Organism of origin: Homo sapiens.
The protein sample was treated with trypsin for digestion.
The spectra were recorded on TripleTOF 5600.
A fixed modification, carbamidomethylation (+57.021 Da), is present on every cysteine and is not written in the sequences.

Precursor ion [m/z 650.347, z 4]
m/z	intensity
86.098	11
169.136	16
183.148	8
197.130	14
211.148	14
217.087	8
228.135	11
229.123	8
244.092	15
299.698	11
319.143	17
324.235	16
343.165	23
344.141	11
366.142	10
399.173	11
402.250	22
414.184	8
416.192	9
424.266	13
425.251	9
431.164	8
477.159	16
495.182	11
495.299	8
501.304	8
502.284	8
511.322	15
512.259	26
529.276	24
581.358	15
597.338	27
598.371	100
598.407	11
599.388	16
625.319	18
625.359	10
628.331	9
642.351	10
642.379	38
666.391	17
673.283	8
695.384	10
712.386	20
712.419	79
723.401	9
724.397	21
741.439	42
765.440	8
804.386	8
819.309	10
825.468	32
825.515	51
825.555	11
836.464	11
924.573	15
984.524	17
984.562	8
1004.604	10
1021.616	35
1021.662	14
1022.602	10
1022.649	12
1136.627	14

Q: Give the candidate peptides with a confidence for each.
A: FGNPLLVQDVESYDPVLNPVLNR
Probability: 0.99

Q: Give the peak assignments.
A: 402.25 is y3, 598.37 is y5, 712.42 is y6, 825.52 is y7, 924.57 is y8, 1021.62 is y9, 511.32 is y9²⁺, 1136.63 is y10, 319.14 is b3, 416.19 is b4, 529.28 is b5, 642.35 is b6, 741.44 is b7, 984.52 is b9, 695.38 is y6-NH3, 1004.60 is y9-NH3, 399.17 is b4-NH3, 512.26 is b5-NH3, 724.40 is b7-NH3, 169.14 is internal PV-CO, 197.13 is internal PV, 228.14 is internal VQ, 343.17 is internal VQD, 666.39 is internal PLLVQD, 86.10 is imm(L/I)

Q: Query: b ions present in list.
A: b3, b4, b5, b6, b7 and b9.